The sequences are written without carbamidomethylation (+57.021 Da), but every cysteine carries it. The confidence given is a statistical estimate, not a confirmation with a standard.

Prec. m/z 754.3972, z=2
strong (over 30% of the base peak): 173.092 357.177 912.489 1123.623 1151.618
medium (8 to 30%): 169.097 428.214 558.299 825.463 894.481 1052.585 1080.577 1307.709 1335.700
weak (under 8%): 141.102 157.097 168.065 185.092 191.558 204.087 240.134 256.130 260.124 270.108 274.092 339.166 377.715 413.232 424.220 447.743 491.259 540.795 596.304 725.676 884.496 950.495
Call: RASTAAPVASPAAPSPG
Reliability: 99%
Elemental formula: C64H106N20O22
Share of listed intensity explained: 96%
Species: Mus musculus
Measured neutral mass: 1506.780 Da
Marked peaks: 141.102 (internal-AP-CO) | 157.097 (internal-SP-CO) | 169.097 (internal-AP) | 173.092 (y2) | 185.092 (internal-SP) | 240.134 (internal-AAP) | 256.130 (internal-ASP) | 260.124 (y3) | 339.166 (y4-H2O) | 357.177 (y4) | 377.715 (b8(2+)) | 413.232 (b9(2+)) | 424.220 (internal-PAAPS) | 428.214 (y5) | 447.743 (b10-H2O(2+)) | 540.795 (b12(2+)) | 558.299 (b6) | 596.304 (y7) | 825.463 (b9) | 884.496 (a10) | 894.481 (b10-H2O) | 912.489 (b10) | 950.495 (y11) | 1052.585 (a12) | 1080.577 (b12) | 1123.623 (a13) | 1151.618 (b13) | 1307.709 (a15) | 1335.700 (b15)

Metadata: The spectra come from peptides that were not subjected to protease digestion. Source instrument: Q Exactive.